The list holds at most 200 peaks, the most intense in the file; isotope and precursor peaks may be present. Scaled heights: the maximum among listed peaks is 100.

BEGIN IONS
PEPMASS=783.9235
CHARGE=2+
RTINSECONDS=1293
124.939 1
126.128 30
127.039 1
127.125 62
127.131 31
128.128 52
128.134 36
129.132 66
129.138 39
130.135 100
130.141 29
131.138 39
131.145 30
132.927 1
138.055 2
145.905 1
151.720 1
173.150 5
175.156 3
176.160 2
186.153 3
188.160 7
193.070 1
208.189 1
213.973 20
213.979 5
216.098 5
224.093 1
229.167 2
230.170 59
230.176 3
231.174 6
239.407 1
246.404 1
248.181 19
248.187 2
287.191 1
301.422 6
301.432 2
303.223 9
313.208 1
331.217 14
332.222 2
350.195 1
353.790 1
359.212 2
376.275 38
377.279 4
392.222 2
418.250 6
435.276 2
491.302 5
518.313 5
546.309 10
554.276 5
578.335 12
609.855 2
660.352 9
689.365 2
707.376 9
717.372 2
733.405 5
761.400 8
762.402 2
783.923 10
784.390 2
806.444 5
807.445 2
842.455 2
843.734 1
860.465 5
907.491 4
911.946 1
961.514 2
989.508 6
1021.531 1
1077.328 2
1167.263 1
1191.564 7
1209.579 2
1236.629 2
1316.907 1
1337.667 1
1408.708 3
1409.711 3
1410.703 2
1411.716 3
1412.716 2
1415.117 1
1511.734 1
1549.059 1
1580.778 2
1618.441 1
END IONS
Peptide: (tmt)-TSQNTVESDK(tmt), probability 99%
Modified residues: a TMT 6/10/11-plex tag on the N-terminus and a TMT 6/10/11-plex tag on K10; Elemental formula: C59[13C]8H113N15[15N]2O25; Calculated mass: 1565.8303 Da; Error: +1.4 ppm; Matched intensity: 84%; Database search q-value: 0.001; Protein's organism: Mus musculus; Neutral mass: 1565.832 Da
Ion assignments: reporter 130.14; reporter 129.13; reporter 127.13; cleaved tag 230.17; reporter 128.13; reporter 129.14; reporter 131.14; y1 376.28; reporter 128.13; reporter 127.13; reporter 126.13; reporter 131.15; reporter 130.14; b1 331.22; y3 578.34; b3 546.31; precursor^2+ 783.92; b4 660.35; a1 303.22; y4 707.38; b5 761.40; b9 1191.56; cleaved tag isotope 231.17; b2 418.25; b7 989.51; y5 806.44; y2 491.30; a5 733.41; a3 518.31; internal-SQ 216.10; b6 860.47; y1 isotope 377.28; y6 907.49; b1 isotope 332.22; y9 1236.63; a7 961.51; y4-18 689.37; b5 isotope 762.40; y5 isotope 807.45; b6-18 842.46; y7 1021.53

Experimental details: The specimen is from Mus musculus. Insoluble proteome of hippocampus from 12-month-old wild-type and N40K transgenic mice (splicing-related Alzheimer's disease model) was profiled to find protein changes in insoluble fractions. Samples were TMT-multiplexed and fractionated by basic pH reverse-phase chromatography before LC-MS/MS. Sample conditions: run type: fraction series; material: hippocampus; time: 12 months of age; extract: RIPA-insoluble fraction (8 M urea, 2% SDS); tmt mix: wild type and N40K transgenic; fraction: 25. Proteins were subjected to digestion with trypsin. Fragmentation was carried out by HCD, with Q Exactive HF as the instrument.